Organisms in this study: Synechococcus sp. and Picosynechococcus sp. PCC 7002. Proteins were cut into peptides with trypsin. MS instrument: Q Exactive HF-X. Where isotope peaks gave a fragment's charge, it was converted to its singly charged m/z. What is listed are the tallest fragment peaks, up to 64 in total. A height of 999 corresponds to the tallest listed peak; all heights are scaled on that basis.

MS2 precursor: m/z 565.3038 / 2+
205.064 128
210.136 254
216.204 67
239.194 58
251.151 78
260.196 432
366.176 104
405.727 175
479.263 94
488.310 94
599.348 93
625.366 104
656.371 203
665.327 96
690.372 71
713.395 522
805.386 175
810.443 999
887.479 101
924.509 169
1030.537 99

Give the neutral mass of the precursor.
1128.593 Da, which is the difference m/z − 1.00728 multiplied by 2.

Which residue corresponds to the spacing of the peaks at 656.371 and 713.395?
Here the gap is 57.024, a match for glycine (G) with its residue mass of 57.021.

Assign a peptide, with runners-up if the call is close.
VGYPGGPVIDR [99%]

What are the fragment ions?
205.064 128 ?
210.136 254 ?
216.204 67 ?
239.194 58 ?
251.151 78 ?
260.196 432 ?
366.176 104 ?
405.727 175 y8++
479.263 94 ?
488.310 94 ?
599.348 93 y5
625.366 104 ?
656.371 203 y6
665.327 96 ?
690.372 71 ?
713.395 522 y7
805.386 175 ?
810.443 999 y8
887.479 101 ?
924.509 169 ?
1030.537 99 y10

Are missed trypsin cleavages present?
Zero missed sites.

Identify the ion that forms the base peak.
Ion y8 is the peak at m/z 810.443: the last 8 residues (PGGPVIDR), charge 1+.

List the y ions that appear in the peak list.
y5, y6, y7, y8 and y10.